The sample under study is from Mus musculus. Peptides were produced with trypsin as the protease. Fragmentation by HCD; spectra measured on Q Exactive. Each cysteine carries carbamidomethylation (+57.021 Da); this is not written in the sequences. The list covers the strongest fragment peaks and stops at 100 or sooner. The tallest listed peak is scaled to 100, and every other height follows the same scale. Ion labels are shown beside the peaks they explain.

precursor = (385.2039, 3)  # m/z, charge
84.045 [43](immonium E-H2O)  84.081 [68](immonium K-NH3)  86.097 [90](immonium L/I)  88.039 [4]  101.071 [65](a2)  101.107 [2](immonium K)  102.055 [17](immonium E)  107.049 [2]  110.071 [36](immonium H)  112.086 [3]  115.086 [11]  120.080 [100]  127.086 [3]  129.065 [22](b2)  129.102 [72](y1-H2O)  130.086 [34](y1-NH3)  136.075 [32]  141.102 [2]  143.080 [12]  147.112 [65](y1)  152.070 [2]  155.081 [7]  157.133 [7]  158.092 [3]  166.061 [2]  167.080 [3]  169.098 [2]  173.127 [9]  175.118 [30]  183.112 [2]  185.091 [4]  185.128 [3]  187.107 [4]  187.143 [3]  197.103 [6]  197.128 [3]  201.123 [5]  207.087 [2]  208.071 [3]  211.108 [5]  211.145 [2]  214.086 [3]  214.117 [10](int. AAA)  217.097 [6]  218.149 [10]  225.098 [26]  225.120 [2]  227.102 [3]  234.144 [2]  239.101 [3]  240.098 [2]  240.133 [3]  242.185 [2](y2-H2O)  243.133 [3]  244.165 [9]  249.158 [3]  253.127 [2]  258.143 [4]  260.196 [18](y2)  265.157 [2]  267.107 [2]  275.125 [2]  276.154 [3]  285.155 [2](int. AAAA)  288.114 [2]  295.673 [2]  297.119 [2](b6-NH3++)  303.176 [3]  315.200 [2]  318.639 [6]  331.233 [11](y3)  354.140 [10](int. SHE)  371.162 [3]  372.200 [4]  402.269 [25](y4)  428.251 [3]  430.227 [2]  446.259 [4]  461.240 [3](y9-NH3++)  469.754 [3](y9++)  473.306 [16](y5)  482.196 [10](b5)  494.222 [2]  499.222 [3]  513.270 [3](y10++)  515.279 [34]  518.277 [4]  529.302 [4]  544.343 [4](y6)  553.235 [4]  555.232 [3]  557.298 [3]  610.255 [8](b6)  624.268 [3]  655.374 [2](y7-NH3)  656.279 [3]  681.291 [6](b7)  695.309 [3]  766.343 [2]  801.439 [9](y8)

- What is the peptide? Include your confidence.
  GASHEQAAAALK
Assignment confidence: 0.99
Alternative assignments: none close